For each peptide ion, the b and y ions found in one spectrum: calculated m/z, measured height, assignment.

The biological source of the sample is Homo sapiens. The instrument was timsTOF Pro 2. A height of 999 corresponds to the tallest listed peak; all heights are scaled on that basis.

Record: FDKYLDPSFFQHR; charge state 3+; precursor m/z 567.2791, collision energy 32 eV
734.373;999 [y5]
821.405;871 [y6]
554.261;823 [b4]
587.305;823 [y4]
459.733;807 [y7++]
655.320;791 [y10++]
667.345;751 [b5]
1033.485;536 [y8]
782.372;464 [b6]
440.236;431 [y3]
918.458;368 [y7]
391.198;360 [b3]
966.457;328 [b8]

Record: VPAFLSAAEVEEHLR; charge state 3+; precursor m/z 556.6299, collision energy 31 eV
683.347;999 [y5]
554.305;781 [y4]
782.416;620 [y6]
982.495;607 [y8]
570.786;594 [y10++]
391.711;559 [y6++]
911.458;516 [y7]
700.862;486 [y12++]
1140.564;465 [y10]
757.424;438 [b8]
627.328;424 [y11++]
736.381;368 [y13++]
1053.532;344 [y9]
686.387;322 [b7]
342.177;317 [y5++]
288.203;298 [y2]
886.467;282 [b9]
425.262;247 [y3]
415.234;234 [b4]
527.270;234 [y9++]
690.843;210 [b13++]
615.350;199 [b6]
268.166;191 [b3]
456.233;180 [y7++]
1400.717;180 [y12]
784.907;177 [y14++]
491.751;175 [y8++]
1253.648;153 [y11]
985.535;145 [b10]
528.318;129 [b5]

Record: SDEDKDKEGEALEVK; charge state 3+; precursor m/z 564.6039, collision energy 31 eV
474.201;999 [b8++]
447.136;841 [b4]
745.373;793 [y13++]
559.345;576 [y5]
659.294;565 [b12++]
602.752;527 [b11++]
874.452;505 [y8]
559.290;489 [y10++]
575.231;440 [b5]
745.409;434 [y7]
567.233;407 [b10++]
623.338;402 [y11++]
680.851;402 [y12++]
723.815;402 [b13++]
1317.580;396 [b12]
773.349;391 [b14++]
1446.623;375 [b13]
818.353;342 [b7]
332.109;320 [b3]
802.886;315 [y14++]
1204.496;277 [b11]
375.224;266 [y3]
488.308;266 [y4]
690.258;261 [b6]
1117.573;233 [y10]
688.388;201 [y6]
1002.547;185 [y9]
947.395;163 [b8]
1133.459;109 [b10]

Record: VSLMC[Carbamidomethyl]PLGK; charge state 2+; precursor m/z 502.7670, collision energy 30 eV
818.426;999 [y7]
801.400;447 [b7]
688.316;424 [b6]
705.342;363 [y6]
905.458;123 [y8]
858.421;106 [b8]

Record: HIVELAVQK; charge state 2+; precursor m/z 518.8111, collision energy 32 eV
592.345;999 [b5]
374.240;533 [y3]
275.171;515 [y2]
479.261;509 [b4]
251.150;490 [b2]
762.451;466 [b7]
445.277;448 [y4]
558.361;406 [y5]
350.219;375 [b3]
786.472;375 [y7]
687.404;363 [y6]
663.382;339 [b6]
899.556;339 [y8]

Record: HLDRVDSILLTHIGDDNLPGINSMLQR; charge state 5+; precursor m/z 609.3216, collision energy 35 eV
748.377;999 [y6]
416.262;862 [y3]
468.749;752 [b8++]
634.334;642 [y5]
508.271;631 [y9++]
900.966;555 [b16++]
700.886;505 [b12++]
957.987;461 [b17++]
757.428;456 [b13++]
581.833;450 [b10++]
843.452;373 [b15++]
1162.658;373 [b10]
525.291;340 [b9++]
861.461;335 [y7]
547.302;291 [y4]
736.374;269 [b6]
997.510;241 [y18++]
936.490;230 [b8]
1263.706;187 [b11]
1014.529;181 [b18++]
918.483;159 [y8]
823.406;66 [b7]
1015.535;55 [y9]

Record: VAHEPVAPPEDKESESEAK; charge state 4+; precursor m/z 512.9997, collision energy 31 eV
624.783;999 [y11++]
454.222;647 [y8++]
437.214;613 [b4]
704.373;571 [b7]
633.336;496 [b6]
514.264;450 [b10++]
1151.506;367 [y10]
352.690;329 [b7++]
347.193;310 [y3]
308.172;303 [b3]
650.299;303 [y6]
708.828;303 [y13++]
907.437;291 [y8]
534.267;272 [b5]
434.225;250 [y4]
673.310;246 [y12++]
779.342;235 [y7]
1248.559;204 [y11]
576.257;201 [y10++]
563.267;136 [y5]
1022.464;110 [y9]

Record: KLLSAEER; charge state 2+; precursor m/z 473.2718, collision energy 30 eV
433.204;999 [y3]
591.273;786 [y5]
704.357;786 [y6]
504.241;640 [y4]
817.441;640 [y7]

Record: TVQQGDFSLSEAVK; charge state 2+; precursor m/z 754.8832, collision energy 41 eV
533.293;999 [y5]
646.377;795 [y6]
1180.584;795 [y11]
629.289;786 [b6]
733.409;737 [y7]
1308.643;737 [y12]
457.241;718 [b4]
329.182;650 [b3]
317.218;640 [y3]
1052.526;534 [y10]
995.504;524 [y9]
880.477;504 [y8]
246.181;495 [y2]
1063.505;475 [b10]
776.357;417 [b7]
446.261;97 [y4]

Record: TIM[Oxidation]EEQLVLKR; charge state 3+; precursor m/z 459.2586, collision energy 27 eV
756.509;999 [y6]
515.366;919 [y4]
637.860;919 [y10++]
303.214;884 [y2]
507.801;849 [y8++]
581.318;796 [y9++]
362.174;787 [b3]
416.298;725 [y3]
378.758;530 [y6++]
628.450;530 [y5]
443.279;495 [y7++]
885.552;477 [y7]
1014.594;477 [y8]
748.318;451 [b6]
491.217;433 [b4]
601.328;433 [b10++]

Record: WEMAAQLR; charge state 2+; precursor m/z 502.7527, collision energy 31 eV
818.419;999 [y7]
689.376;806 [y6]
416.262;599 [y3]
316.129;523 [b2]
487.299;496 [y4]
288.203;407 [y2]
558.336;393 [y5]

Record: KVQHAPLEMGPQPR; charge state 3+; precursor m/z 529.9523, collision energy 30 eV
554.305;999 [y5]
497.283;950 [y4]
512.766;876 [y9++]
685.345;781 [y6]
903.505;766 [b8]
1091.567;623 [b10]
452.256;603 [b8++]
814.388;559 [y7]
343.176;554 [y6++]
277.656;529 [y5++]
1024.524;495 [y9]
493.288;480 [b4]
774.462;470 [b7]
400.230;465 [y3]
548.284;440 [y10++]
517.776;406 [b9++]
331.193;396 [b6++]
272.172;356 [y2]
616.814;356 [y11++]
387.735;346 [b7++]
730.377;346 [y13++]
1034.545;331 [b9]
464.239;287 [y8++]
564.325;257 [b5]
927.472;208 [y8]
1095.562;153 [y10]

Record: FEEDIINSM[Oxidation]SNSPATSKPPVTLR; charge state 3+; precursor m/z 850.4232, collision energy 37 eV
844.935;999 [y16++]
583.848;970 [y11++]
901.957;783 [y17++]
634.272;774 [b5]
727.902;774 [y14++]
499.803;764 [y9++]
682.425;744 [y6]
958.499;705 [y18++]
747.356;617 [b6]
521.188;441 [b4]
861.399;421 [b7]
1137.076;401 [y21++]
585.372;255 [y5]

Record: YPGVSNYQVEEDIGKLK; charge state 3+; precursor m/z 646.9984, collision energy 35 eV
888.462;999 [y16++]
839.936;736 [y15++]
673.424;579 [y6]
618.288;488 [b6]
1008.479;473 [b9]
811.425;458 [y14++]
558.397;428 [y5]
931.509;398 [y8]
802.467;300 [y7]
1030.578;300 [y9]
1435.743;210 [y12]